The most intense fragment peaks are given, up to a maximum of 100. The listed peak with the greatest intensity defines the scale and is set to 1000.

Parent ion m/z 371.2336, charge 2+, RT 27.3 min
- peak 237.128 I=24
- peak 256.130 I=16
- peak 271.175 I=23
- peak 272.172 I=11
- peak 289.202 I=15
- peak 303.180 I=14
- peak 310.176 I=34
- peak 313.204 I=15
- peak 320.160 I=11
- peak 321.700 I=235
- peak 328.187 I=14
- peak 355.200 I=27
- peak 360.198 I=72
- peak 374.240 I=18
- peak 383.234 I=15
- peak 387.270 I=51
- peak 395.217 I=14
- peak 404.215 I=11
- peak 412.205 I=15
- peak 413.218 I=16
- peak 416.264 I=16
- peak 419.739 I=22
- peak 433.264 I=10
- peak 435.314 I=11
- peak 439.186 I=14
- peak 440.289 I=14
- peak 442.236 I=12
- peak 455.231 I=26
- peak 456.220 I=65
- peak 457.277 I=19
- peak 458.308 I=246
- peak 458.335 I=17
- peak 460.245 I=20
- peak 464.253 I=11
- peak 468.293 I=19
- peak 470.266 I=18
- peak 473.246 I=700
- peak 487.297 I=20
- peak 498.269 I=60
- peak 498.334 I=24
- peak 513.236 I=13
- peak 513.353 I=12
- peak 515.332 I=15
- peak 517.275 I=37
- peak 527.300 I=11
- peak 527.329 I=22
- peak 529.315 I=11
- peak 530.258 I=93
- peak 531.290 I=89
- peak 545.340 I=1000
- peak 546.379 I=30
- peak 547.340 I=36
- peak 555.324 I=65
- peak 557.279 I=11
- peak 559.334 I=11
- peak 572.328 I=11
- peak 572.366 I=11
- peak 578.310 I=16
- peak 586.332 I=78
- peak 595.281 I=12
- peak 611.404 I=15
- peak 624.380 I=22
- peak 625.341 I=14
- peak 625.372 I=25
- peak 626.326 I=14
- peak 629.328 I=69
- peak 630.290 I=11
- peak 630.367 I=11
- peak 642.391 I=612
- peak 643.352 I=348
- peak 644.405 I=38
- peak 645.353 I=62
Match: VPSAVLR
Match confidence: 98%
PTMs: none
Molecular formula: C33H60N10O9
Calculated monoisotopic mass: 740.4545 Da
Bonds covered: 4 of 6
Fragment ions: 256.130 internal PSA; 271.175 y2-NH3; 321.700 y6^2+; 355.200 b4; 387.270 y3; 458.308 y4; 527.329 y5-H2O; 545.340 y5; 624.380 y6-H2O; 625.372 y6-NH3; 642.391 y6

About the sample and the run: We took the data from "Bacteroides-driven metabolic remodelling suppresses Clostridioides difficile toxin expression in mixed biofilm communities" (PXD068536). The sample was sourced from Phocaeicola dorei CL02T00C15. The sample: strain: CL02T00C15; medium: SAB+ broth. Peptides were produced with trypsin as the protease. Mass spectrometer used: timsTOF Pro.